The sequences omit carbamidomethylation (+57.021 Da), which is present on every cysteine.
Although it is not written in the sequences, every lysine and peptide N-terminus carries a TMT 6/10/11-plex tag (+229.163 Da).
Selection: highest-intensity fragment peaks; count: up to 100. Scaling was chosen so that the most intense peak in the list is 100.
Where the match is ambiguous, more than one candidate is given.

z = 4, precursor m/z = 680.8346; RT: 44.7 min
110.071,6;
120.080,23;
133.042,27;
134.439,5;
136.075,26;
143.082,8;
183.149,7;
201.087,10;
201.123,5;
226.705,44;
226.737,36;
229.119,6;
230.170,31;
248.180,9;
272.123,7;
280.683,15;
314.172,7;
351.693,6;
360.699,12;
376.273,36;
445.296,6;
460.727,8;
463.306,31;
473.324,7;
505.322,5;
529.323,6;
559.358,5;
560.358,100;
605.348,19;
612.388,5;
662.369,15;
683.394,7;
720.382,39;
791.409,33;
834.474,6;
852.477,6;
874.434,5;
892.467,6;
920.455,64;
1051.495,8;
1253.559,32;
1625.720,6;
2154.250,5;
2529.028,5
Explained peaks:
376.273 → y1 +K
463.306 → y2 +S
560.358 → y3 +P
280.683 → y3++
720.382 → y4 +C
360.699 → y4++
605.348 → b3 +FLD
662.369 → b4 +G
791.409 → b5 +E
920.455 → b6 +E
1051.495 → b7 +M
1253.559 → b9 +SD
445.296 → y2-H2O
351.693 → y4-H2O++
892.467 → a6
143.082 → int(AA)
201.087 → int(AE)
201.123 → int(SI)
229.119 → int(LD)
272.123 → int(AAE)
120.080 → F immonium
133.042 → C(cam) immonium
136.075 → Y immonium
230.170 → whole tag
Sequences that fit:
* FLDGEEMSDLAAEYSICPSK (99%)
Molecular formula: C113[13C]8H188N24[15N]2O40S2 | Theoretical neutral mass: 2719.3127 Da | Mass error: -1.2 ppm | Residues the ladder does not order: F1-D3, S8-D9, L10-I16

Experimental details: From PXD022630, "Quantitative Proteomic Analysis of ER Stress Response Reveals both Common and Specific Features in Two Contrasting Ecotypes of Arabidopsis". The sample was taken from Arabidopsis thaliana. Sample conditions: material: whole seedlings. Protein digestion was performed with trypsin. Fragmentation: HCD; instrument: Q Exactive.